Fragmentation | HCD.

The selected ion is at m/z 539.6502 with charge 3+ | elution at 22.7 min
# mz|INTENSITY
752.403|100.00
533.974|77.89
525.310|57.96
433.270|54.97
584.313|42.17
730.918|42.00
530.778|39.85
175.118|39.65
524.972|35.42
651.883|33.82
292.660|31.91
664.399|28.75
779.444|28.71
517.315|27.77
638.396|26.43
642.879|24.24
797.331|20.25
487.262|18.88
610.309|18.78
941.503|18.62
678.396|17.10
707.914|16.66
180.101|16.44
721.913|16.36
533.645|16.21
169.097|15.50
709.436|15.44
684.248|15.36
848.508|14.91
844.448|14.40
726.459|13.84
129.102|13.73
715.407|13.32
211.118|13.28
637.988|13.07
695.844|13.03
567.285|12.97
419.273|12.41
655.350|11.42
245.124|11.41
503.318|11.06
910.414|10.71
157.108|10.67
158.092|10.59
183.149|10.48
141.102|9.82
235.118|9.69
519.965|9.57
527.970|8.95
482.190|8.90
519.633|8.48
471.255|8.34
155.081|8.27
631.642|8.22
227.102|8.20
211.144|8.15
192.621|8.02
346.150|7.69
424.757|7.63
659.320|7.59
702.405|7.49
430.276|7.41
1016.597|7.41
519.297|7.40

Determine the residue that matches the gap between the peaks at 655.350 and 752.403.
Between the peaks lies a gap of 97.053, matching proline (P), for which the residue mass is 97.053.

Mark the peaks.
175.118  y1 +R
487.262  y5
584.313  y6 +P
292.660  y6(2+)
655.350  y7 +A
752.403  y8 +P
651.883  y13(2+)
702.405  y14(2+) +T
730.918  y15(2+) +G
158.092  b3(2+) +RGT
525.310  b5 +PL
638.396  b6 +L
709.436  b7 +A
433.270  b8(2+) +R
517.315  b10(2+) +PA
642.879  b13(2+) +PPG
678.396  b14(2+) +A
721.913  b15(2+) +S
157.108  y1-H2O
245.124  y2-NH3
567.285  y6-NH3
848.508  b8-NH3
424.757  b8-NH3(2+)
1016.597  b10-NH3
533.645  precursor-H2O(3+)
533.974  precursor-NH3(3+)
141.102  int(PA-CO)
155.081  int(PG)
169.097  int(PA)
183.149  int(PL-CO)
211.144  int(PL)

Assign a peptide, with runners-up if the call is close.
{"RGTPLLARPAPPGASR": "99%"}

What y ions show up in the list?
y1, y5, y6, y7, y8, y13, y14 and y15.